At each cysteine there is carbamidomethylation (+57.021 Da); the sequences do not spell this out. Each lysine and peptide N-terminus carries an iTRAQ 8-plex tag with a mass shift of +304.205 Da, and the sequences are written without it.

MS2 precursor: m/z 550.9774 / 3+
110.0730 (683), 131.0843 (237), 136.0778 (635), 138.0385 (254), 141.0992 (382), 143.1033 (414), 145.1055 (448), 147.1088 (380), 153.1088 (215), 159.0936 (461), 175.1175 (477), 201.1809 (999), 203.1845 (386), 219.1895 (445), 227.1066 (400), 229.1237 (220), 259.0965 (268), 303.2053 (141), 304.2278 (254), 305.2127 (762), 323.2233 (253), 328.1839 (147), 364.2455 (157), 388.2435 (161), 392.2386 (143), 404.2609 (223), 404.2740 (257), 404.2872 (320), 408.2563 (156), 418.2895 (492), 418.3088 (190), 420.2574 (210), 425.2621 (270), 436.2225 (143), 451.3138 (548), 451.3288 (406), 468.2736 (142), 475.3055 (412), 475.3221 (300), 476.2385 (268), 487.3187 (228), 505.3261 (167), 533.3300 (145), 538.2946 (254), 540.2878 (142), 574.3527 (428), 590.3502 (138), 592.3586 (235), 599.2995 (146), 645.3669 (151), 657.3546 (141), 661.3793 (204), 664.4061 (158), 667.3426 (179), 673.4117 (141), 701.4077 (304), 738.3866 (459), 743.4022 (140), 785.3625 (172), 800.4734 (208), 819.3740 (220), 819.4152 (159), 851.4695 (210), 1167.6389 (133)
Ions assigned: imm(Y) 136.08, y1 175.12, whole tag 305.21, b1 404.29, b2 475.32, y4 538.29, y9^2+ 540.29, y5 667.34, b4 701.41, y6 738.39, b5 800.47, y7 851.47
Best candidate: VAPEVIAEYTVR - secure, 99%
PTMs: only the fixed ones | Chemical formula: C68[13C]7H123N18[15N]O22 | Precursor error: -11.6 ppm | Backbone bonds with an ion: 9 of 11 | Source protein: Fructose-bisphosphate aldolase (Ahy_B06g083092, A0A444YP93) | Taxon: Arachis hypogaea | Neutral mass: 1649.910 Da | Order not fixed by the main ion series: Y9-V11

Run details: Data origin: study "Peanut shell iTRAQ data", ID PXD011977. Species sampled: Arachis hypogaea. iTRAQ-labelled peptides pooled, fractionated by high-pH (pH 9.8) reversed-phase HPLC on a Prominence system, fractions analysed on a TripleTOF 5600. The peptides come from proteins digested with trypsin. Note that the instrument was TripleTOF 5600.